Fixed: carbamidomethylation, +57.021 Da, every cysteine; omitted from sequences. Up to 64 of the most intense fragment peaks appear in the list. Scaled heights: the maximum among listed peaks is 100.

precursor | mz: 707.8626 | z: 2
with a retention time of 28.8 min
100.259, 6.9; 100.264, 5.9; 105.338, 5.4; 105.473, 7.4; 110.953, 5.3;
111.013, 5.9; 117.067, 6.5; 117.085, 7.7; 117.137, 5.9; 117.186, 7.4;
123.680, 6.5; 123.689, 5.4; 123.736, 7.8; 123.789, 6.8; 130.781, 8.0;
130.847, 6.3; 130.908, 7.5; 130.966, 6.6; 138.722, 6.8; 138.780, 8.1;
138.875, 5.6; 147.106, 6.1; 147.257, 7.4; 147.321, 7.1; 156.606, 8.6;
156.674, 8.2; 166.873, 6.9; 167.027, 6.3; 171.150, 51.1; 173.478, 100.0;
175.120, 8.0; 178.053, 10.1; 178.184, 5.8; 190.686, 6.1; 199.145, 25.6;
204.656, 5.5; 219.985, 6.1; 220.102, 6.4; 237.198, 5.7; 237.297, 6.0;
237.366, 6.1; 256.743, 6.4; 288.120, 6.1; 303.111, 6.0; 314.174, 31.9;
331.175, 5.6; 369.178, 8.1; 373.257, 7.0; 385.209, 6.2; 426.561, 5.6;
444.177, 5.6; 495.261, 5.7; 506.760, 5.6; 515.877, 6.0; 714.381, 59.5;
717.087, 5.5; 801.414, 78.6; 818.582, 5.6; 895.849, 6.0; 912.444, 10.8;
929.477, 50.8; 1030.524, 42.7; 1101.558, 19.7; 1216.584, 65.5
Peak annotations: a2 at 171.150, y1 at 175.120, b2 at 199.145, internal DAT at 288.120, b3 at 314.174, y3 at 373.257, b4 at 385.209, y9-18(2+) at 506.760, y6 at 714.381, y7 at 801.414, y8-17 at 912.444, y8 at 929.477, y9 at 1030.524, y10 at 1101.558, y11 at 1216.584
First choice: VVDATQSPEDVVR (confident, 99%)
Modified residues: none
Elemental formula: C59H99N17O23
Monoisotopic mass: 1413.7100 Da
Intensity explained: 53%
Protein's organism: Nitratidesulfovibrio vulgaris
Neutral mass: 1413.711 Da

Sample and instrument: Species of origin: Nitratidesulfovibrio vulgaris str. Hildenborough. The sample: strain: Hildenborough DSM 644; material: whole cell pellet; treatment: no sulfamethoxazole; dose: 0 µM; medium: hydrogen, acetate, sulfate; time: day 31, late stationary phase; extract: tryptic digest of crude extract. The protease here was trypsin. Note that the data were acquired on Orbitrap Fusion with HCD fragmentation.